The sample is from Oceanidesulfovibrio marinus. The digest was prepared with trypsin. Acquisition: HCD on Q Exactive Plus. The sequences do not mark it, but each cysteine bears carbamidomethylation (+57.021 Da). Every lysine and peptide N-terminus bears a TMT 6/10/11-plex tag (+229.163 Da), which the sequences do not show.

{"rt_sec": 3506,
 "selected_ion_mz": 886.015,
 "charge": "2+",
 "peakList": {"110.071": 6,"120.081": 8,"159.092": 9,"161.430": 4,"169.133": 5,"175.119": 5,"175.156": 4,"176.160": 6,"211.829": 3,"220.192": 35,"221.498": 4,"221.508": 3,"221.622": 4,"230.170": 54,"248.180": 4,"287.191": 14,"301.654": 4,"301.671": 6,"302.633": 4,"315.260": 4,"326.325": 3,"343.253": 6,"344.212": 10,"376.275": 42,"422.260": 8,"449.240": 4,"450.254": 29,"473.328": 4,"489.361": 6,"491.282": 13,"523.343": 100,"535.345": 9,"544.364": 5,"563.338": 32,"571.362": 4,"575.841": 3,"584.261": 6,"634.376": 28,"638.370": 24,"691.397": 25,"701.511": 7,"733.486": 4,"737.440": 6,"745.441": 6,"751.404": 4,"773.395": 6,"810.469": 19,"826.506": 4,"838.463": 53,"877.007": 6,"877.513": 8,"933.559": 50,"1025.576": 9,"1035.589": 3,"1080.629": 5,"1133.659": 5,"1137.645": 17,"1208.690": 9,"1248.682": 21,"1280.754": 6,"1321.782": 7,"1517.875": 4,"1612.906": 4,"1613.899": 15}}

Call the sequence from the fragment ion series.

The precursor at m/z 886.015, charge 2+, has a neutral mass of 1770.015 Da.

y ions in order from the C-terminus, measured from water plus a proton (19.018):
y1 376.275: +357.257 = K(+229.16)
y2 523.343: +147.068 = F
y3 638.370: +115.027 = D
y4 737.440: +99.070 = V
y6 933.559: +196.119 = a gap that could be P + V
y7 1080.629: +147.070 = F
y8 1137.645: +57.016 = G
y9 1208.690: +71.045 = A
Final y -> MH+: 562.33 = a gap, not read here

b-ion ladder, read starting at the N-terminus, from a single proton (1.007):
b1 287.191: +286.184 = G with the terminal +229.16
b2 450.254: +163.063 = Y
b3 563.338: +113.084 = L/I
b4 634.376: +71.038 = A
b5 691.397: +57.021 = G
b6 838.463: +147.066 = F
b? 1133.659: +295.196 = a gap, not read here
b? 1248.682: +115.023 = D
Gap between the last b ion and the whole peptide (MH+, less water): 504.33 = a gap that could be F + K(+229.16)

That gives GYLAGF<196.119>VDFK; these steps do not settle the rest. L = Leu or Ile.

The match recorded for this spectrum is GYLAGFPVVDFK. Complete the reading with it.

- PV: calculated 196.121, observed 196.119
Peptide mass: 1770.012 Da (calculated).

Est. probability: 99%
Annotated peaks: 376.275 [y1] | 523.343 [y2] | 638.370 [y3] | 737.440 [y4] | 933.559 [y6] | 1080.629 [y7] | 1137.645 [y8] | 1208.690 [y9] | 287.191 [b1] | 450.254 [b2] | 563.338 [b3] | 634.376 [b4] | 691.397 [b5] | 838.463 [b6] | 1133.659 [b9] | 1248.682 [b10] | 422.260 [a2] | 535.345 [a3] | 810.469 [a6] | 877.007 [prec-H2O++] | 120.081 [immonium F] | 230.170 [tag ion] | 877.513 [prec-H2O++ 13C]